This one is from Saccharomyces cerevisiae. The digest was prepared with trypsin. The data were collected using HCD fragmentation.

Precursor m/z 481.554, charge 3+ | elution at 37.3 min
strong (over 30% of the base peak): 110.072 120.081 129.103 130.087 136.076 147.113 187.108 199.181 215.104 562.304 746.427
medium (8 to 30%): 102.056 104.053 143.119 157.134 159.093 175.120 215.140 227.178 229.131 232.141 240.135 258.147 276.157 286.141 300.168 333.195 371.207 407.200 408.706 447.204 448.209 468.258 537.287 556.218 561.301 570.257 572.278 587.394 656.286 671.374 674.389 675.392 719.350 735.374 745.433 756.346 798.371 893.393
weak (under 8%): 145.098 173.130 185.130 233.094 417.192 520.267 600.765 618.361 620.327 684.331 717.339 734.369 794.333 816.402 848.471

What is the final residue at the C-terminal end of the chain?
Lysine, i.e. K.

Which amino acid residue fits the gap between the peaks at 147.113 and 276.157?
The difference is 129.044, which corresponds to glutamate (E), residue mass 129.043.

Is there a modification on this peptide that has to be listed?
Modifications to report: none.

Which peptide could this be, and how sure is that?
LEGSYHWYMEK
How sure: almost certain

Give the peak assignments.
E immonium 102.056
M immonium 104.053
H immonium 110.072
y1-H2O 129.103
y1-NH3 130.087
Y immonium 136.076
y1 147.113
W immonium 159.093
a2 215.140
y2-H2O 258.147
y2 276.157
y3 407.200
y6 2+ 447.204
y4 570.257
y9 2+ 600.765
y10-H2O 2+ 656.286
y5 756.346
y6 893.393

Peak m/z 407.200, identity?
The ion y3 gives the peak at m/z 407.200; it corresponds to the last 3 residues (MEK), charge 1+.

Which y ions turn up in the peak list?
y1, y2, y3, y4, y5, y6 and y9.

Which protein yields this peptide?
Succinate dehydrogenase [ubiquinone] cytochrome b small subunit, mitochondrial (SDH4, P37298), residues 63 to 73.

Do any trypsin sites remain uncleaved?
Missed sites: 0.